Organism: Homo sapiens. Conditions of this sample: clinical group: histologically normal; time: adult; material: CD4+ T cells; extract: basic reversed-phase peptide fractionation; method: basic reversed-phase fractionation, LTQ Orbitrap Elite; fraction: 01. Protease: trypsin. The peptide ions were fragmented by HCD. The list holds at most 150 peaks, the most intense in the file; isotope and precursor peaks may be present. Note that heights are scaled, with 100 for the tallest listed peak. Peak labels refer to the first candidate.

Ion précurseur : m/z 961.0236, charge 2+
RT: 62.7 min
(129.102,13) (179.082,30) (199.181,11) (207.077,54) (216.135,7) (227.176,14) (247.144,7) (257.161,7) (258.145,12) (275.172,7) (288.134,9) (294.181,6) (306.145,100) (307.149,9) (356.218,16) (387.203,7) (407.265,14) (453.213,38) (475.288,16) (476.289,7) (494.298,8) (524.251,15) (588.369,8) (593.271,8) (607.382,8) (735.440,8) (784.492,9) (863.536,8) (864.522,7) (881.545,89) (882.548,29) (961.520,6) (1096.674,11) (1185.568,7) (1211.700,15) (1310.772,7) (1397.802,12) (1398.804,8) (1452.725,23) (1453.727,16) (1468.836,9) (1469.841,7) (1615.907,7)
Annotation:
ion	m/z
b2	306.145
y8	881.545
b1	207.077
b3	453.213
a1	179.082
y8 iso1	882.548
y4	475.288
b4	524.251
y11	1211.700
int. PPVI	407.265
y1-H2O	129.102
y13	1397.802
y2-NH3	258.145
y10	1096.674
y14	1468.836
b2-H2O	288.134
b2 iso1	307.149
y7	784.492
int. PPVISL	607.382
b5-H2O	593.271
int. PPVIS	494.298
y5	588.369
y13 iso1	1398.804
y8-H2O	863.536
int. VF	247.144
y2	275.172
y2-H2O	257.161
y15	1615.907
y12	1310.772
int. SK	216.135
y4 iso1	476.289
y8-NH3	864.522
y14 iso1	1469.841
int. PPV	294.181
Interpretation: [+43.0058]-YVFASVDSKPPVISLQK
Certainty: 0.99
Formula: C89H141N21O26; Precursor mass error: -1.6 ppm; Protein: Rho guanine nucleotide exchange factor 18 (ARHGEF18, Q6ZSZ5); Position in protein: 722-738; Observed mass: 1920.033 Da; Residues whose order the peaks leave open: S8-K9, P11-V12, S14-L15, Q16-K17